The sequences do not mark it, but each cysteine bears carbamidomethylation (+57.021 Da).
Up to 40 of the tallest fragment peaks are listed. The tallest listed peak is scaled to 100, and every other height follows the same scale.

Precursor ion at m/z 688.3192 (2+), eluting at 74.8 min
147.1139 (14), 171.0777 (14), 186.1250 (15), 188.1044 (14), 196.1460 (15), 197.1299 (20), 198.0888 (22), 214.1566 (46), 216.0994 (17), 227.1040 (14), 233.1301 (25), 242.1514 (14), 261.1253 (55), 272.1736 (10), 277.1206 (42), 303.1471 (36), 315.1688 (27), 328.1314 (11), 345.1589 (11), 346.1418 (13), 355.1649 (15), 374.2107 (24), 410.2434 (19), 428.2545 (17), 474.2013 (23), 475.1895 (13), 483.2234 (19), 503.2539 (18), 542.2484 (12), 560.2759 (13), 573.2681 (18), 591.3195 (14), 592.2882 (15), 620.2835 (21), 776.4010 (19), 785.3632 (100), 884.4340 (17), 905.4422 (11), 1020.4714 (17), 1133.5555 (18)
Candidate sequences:
1. QSFEVPEQQHF | 85%
Chemical formula: C62H86N16O20
Calculated monoisotopic mass: 1374.6204 Da
Precursor error: +2.5 ppm
Intensity explained: 35%
Backbone bonds with an ion: 4 of 10
From protein: Egg-specific protein (693022, Q17219)
Position in protein: 522-532
Species: Bombyx mori
Measured neutral mass: 1374.624 Da
Termini: one end was not made by the enzyme
Matched peaks: 785.3632 y6, 303.1471 y2, 474.2013 b4-H2O, 198.0888 b2-H2O, 483.2234 PEQQ internal, 573.2681 b5-H2O, 216.0994 b2, 884.4340 y7, 188.1044 a2, 475.1895 b4-NH3, 346.1418 b3-NH3, 345.1589 b3-H2O

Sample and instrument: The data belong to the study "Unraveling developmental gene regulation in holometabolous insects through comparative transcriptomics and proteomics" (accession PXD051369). Material from Bombyx mori was analysed. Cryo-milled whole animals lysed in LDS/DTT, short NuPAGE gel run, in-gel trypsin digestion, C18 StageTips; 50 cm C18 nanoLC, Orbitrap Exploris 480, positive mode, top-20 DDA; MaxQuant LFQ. Experimental condition: material: whole animal; time: egg, freshly laid (white); stage: egg. The digestion used trypsin. The peptide ions were fragmented by HCD; the mass spectrometer was Orbitrap Exploris 480.